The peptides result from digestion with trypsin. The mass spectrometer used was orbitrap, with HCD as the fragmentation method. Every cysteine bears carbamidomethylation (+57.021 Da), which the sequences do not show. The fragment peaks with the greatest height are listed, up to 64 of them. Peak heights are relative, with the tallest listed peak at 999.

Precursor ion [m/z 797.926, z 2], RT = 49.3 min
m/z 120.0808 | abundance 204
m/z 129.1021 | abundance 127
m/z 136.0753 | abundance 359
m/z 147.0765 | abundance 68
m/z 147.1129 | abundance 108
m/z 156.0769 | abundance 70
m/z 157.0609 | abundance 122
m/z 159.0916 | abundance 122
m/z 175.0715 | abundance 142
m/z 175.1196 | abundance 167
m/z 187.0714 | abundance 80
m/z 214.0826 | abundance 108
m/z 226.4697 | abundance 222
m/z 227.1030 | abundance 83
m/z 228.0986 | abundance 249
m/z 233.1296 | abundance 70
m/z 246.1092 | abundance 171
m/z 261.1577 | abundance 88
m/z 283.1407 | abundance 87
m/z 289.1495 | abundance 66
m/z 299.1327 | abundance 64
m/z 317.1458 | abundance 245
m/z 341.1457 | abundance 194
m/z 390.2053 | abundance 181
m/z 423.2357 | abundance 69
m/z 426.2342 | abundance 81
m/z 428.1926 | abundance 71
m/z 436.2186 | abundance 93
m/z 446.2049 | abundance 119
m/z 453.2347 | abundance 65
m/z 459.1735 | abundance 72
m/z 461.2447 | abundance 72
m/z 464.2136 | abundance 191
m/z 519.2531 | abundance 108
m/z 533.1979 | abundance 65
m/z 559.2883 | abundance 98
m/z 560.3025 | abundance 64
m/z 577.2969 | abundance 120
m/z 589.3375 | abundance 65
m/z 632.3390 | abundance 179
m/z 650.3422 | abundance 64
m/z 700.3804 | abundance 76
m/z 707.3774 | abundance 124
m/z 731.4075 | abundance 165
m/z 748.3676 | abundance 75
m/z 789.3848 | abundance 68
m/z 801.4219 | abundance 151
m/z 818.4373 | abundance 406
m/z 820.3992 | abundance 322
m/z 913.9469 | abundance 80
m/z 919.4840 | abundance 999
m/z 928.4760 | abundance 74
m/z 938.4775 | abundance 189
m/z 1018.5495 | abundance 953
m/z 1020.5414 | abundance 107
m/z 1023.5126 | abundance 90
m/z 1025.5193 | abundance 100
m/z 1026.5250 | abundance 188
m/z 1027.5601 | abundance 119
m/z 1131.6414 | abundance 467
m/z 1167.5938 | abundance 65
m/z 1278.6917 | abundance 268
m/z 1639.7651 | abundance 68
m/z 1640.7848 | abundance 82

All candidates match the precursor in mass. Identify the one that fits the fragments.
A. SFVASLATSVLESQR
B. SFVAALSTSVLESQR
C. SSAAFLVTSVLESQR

(C)
Count of matched b and y ions: 7 for A, 9 for B and 15 for C.

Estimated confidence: very high, 99%
Peak assignments: 175.1196 (y1 +R) | 390.2053 (y3 +SQ) | 519.2531 (y4 +E) | 632.3390 (y5 +L) | 731.4075 (y6 +V) | 818.4373 (y7 +S) | 919.4840 (y8 +T) | 1018.5495 (y9 +V) | 1131.6414 (y10 +L) | 1278.6917 (y11 +F) | 175.0715 (b2 +SS) | 246.1092 (b3 +A) | 317.1458 (b4 +A) | 464.2136 (b5 +F) | 577.2969 (b6 +L) | 801.4219 (y7-NH3) | 157.0609 (b2-H2O) | 228.0986 (b3-H2O) | 299.1327 (b4-H2O) | 446.2049 (b5-H2O) | 559.2883 (b6-H2O) | 147.0765 (a2) | 289.1495 (a4) | 436.2186 (a5) | 261.1577 (internal FL) | 120.0808 (F immonium)